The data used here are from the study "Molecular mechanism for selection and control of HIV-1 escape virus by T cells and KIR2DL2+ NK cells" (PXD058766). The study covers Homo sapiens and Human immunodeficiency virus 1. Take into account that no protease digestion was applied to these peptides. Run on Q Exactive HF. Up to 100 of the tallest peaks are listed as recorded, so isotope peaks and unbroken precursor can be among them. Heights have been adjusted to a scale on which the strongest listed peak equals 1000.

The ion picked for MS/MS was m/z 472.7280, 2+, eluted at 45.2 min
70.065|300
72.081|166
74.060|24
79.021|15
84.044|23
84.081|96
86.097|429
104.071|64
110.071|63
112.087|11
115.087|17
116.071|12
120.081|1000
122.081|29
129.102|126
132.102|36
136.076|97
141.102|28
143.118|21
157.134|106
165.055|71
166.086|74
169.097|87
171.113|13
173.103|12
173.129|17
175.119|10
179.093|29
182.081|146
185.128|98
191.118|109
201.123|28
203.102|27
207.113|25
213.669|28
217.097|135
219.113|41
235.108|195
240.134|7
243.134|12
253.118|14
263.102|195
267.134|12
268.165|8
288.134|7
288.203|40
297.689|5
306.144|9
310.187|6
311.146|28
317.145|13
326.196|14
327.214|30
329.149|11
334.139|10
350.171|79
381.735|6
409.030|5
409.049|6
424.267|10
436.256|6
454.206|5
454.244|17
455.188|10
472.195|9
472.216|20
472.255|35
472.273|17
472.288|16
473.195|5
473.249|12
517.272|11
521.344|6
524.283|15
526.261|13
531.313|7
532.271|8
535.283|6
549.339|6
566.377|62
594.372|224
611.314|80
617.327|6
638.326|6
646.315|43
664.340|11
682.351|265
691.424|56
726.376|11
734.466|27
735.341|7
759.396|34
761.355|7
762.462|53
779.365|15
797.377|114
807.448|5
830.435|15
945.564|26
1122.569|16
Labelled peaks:
- y1 +F, 166.086
- y2 +T, 267.134
- y4 +RT, 524.283
- y5 +S, 611.314
- y6 +A, 682.351
- y7 +D, 797.377
- b2 +FD, 263.102
- b3 +A, 334.139
- b7, 779.365
- y3-H2O, 350.171
- y6-H2O, 664.340
- b7-H2O, 761.355
- a2, 235.108
- a3, 306.144
- imm(T), 74.060
- imm(R-NH3), 112.087
- imm(F), 120.081
First choice: FDASRTTF
Certainty: confident, 99%
Precursor error: +1.6 ppm | Backbone bonds with an ion: 6 of 7 | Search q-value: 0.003 | Organism: Homo sapiens | Observed mass: 943.441 Da
Probable second peptide in the scan: AVRPGLPAY/2 at m/z 472.27, with b2 171.113, y1 182.081, y2 253.118, b3 327.214, b4 424.267, b6 594.372, y6 617.327, b7 691.424, b8 762.462